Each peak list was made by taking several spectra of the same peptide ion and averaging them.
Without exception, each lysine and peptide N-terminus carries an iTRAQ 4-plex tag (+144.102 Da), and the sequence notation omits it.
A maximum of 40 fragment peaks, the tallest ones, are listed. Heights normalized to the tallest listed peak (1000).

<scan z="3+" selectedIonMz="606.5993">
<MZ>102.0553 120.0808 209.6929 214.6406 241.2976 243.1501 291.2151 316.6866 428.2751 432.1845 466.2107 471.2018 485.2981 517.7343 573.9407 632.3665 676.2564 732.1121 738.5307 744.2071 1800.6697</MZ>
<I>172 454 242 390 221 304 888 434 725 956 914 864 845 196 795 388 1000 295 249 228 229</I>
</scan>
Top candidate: GDDEDIS[+79.9663]TEFGHK (likely, 80%); or GDDEDIST[+79.9663]EFGHK (long shot, 15%)
Peak identities (first sequence): imm. E = 102.0553, imm. F = 120.0808, y2(2+) = 214.6406, y3(2+) = 243.1501, y1 = 291.2151, y4(2+) = 316.6866, y2 = 428.2751, b3 = 432.1845, internal-EFGH = 471.2018, y3 = 485.2981, prec-H3PO4(3+) = 573.9407, y4 = 632.3665, b5 = 676.2564

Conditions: The specimen is from Mus musculus. Precursors were fragmented using HCD.